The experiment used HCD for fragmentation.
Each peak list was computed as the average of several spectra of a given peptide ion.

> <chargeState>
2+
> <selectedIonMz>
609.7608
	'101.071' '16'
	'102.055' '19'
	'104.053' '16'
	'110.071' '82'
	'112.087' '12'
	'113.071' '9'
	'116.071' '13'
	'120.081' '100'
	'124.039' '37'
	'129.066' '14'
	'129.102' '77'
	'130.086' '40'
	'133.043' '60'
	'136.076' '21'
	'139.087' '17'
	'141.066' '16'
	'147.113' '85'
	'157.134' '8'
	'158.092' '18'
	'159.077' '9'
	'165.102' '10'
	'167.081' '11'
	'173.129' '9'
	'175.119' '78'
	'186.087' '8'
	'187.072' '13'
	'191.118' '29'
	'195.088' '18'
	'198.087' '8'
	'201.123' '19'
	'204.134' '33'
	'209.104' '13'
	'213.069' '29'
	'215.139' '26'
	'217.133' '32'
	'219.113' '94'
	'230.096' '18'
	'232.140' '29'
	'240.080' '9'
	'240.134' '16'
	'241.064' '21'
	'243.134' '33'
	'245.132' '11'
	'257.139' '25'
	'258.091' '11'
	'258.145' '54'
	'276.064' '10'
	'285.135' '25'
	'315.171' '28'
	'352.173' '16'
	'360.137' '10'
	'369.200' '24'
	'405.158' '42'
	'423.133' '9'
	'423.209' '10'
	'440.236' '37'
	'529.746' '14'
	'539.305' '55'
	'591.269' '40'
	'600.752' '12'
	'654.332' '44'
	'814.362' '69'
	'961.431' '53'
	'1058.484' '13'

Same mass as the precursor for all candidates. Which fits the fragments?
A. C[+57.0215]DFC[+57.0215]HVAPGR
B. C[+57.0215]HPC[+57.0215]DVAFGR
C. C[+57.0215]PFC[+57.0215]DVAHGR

Answer: C, C[+57.0215]PFC[+57.0215]DVAHGR. Tally of matched b and y ions: 6 for A, 4 for B and 12 for C.

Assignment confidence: confident
Fragment matches:
  110.071 imm H
  112.087 imm R-NH3
  120.081 imm F
  133.043 a1+
  158.092 y1-NH3+
  175.119 y1+
  195.088 internal HG
  209.104 internal AH
  217.133 internal PF-CO
  230.096 a2+
  232.140 y2+
  240.080 b2-H2O+
  245.132 internal PF
  258.091 b2+
  276.064 internal C[+57.0215]D
  352.173 y3-NH3+
  369.200 y3+
  405.158 b3+
  423.133 internal FC[+57.0215]D
  423.209 y4-NH3+
  440.236 y4+
  529.746 y9++
  539.305 y5+
  600.752 prec-H2O++
  654.332 y6+
  814.362 y7+
  961.431 y8+
  1058.484 y9+